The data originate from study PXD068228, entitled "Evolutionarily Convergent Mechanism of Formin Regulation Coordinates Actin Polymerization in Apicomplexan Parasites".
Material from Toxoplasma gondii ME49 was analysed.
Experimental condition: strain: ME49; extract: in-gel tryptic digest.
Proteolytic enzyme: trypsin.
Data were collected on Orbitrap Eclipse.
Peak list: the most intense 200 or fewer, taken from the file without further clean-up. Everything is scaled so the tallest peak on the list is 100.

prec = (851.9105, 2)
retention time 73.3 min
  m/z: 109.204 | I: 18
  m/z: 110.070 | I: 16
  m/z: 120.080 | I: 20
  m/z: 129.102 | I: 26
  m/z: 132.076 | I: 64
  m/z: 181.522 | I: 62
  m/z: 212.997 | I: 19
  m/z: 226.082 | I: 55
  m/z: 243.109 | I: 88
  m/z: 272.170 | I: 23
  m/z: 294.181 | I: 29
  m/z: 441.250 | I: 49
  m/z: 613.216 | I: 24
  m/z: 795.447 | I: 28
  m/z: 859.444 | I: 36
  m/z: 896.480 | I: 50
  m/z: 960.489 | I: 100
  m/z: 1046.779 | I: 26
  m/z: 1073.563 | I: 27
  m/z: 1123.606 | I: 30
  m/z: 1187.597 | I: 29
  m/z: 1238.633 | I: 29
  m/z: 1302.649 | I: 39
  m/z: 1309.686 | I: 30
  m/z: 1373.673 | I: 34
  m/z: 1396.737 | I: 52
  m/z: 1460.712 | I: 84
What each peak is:
- 120.080: immonium F
- 129.102: y_1-H2O
- 226.082: b_2-NH3
- 243.109: b_2
- 294.181: y_2
- 441.250: y_3
- 613.216: b_6-NH3
- 859.444: y_7
- 960.489: y_8
- 1073.563: y_9
- 1187.597: y_10
- 1302.649: y_11
- 1309.686: y_12-CH4SO
- 1373.673: y_12
- 1460.712: y_13
Peptide call: NQSADNITAM(ox)TVFFK (very high)
Chemical formula: C74H115N19O25S
Calculated monoisotopic mass: 1701.8032 Da
Intensity explained: 62%
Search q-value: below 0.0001
Protein match: Serine-threonine phosophatase 2C (PP2C) (TGME49_231850, A0A125YZ64)
Protein positions: 314-328